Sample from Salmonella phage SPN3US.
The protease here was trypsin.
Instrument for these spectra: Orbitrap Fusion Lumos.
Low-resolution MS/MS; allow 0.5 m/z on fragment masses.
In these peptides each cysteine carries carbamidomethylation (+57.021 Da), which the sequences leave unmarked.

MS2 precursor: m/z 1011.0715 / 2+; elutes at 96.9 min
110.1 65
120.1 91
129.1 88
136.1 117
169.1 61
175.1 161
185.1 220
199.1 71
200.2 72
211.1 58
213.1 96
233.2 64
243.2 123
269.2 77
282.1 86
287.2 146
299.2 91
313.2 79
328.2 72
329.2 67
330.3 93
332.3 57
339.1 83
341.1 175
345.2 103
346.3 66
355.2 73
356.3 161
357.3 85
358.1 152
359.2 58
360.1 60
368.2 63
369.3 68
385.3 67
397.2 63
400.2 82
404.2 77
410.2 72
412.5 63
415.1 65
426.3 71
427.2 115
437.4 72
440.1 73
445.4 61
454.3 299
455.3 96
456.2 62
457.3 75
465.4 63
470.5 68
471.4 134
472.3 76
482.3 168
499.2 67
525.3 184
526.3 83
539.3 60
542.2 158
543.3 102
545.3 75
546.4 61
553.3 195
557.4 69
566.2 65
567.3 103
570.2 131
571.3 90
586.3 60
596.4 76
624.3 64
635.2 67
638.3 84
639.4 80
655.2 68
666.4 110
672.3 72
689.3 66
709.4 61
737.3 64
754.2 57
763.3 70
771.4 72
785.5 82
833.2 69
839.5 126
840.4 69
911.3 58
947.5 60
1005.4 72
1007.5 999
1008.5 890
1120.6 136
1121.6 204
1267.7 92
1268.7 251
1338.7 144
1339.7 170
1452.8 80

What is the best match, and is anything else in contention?
LVDNGAIAFIPAPFLHAVR - confident

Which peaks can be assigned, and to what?
110.1: imm(H); 120.1: imm(F); 175.1: y1+; 185.1: a2+; 213.1: b2+; 345.2: y3+; 482.3: y4+; 499.2: b5+; 542.2: a6+; 553.3: b6-NH3+; 570.2: b6+; 666.4: b7-NH3+; 737.3: b8-NH3+; 839.5: y7+; 840.4: y7+ iso1; 1007.5: y9+; 1120.6: y10+; 1267.7: y11+; 1338.7: y12+

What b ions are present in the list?
b2, b5 and b6.

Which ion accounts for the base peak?
Peak at m/z 1007.5, assigned y9+: the last 9 residues (PAPFLHAVR), charge 1+.

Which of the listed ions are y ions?
y1, y3, y4, y7, y9, y10, y11 and y12.